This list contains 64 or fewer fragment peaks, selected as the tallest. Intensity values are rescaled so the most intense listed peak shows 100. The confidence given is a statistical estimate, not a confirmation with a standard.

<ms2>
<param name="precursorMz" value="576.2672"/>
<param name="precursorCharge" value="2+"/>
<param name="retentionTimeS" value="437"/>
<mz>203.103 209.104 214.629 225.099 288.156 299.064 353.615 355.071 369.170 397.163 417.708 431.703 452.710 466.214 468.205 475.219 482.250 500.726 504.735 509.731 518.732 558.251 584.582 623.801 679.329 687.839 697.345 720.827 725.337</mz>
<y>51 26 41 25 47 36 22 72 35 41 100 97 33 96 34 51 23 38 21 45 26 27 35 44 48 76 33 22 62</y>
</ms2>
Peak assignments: [(431.70, "b8++"), (466.21, "b9-H2O++"), (725.34, "b7"), (475.22, "b9++"), (203.10, "y2"), (509.73, "b10-H2O++"), (397.16, "b4"), (369.17, "a4"), (468.21, "b5"), (697.35, "a7"), (518.73, "b10++")]
Putative peptide: MGAHAGK[Lactyl]HSSP
How sure: highly likely, 90%
Modified residues: lactylation on K7 | Formula: C47H74N16O16S | Theoretical neutral mass: 1150.5189 Da | Mass error: +0.8 ppm | Intensity explained: 44% | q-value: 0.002 | Protein match: Pre-mRNA-splicing factor RBM22 (RBM22, Q9NW64) | Position in protein: 410-420 | Species: Homo sapiens

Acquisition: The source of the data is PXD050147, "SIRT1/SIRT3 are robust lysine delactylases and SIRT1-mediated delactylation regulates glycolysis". The sample is from Homo sapiens. Recorded for this sample: strain: HepG2; material: cells; health: hepatoblastoma; genotype: SIRT1 knockout; extract: lysine lactylation peptide enrichment (pan anti-Kla). Protein cleavage by trypsin. The instrument was Q Exactive HF, and the fragmentation method was HCD.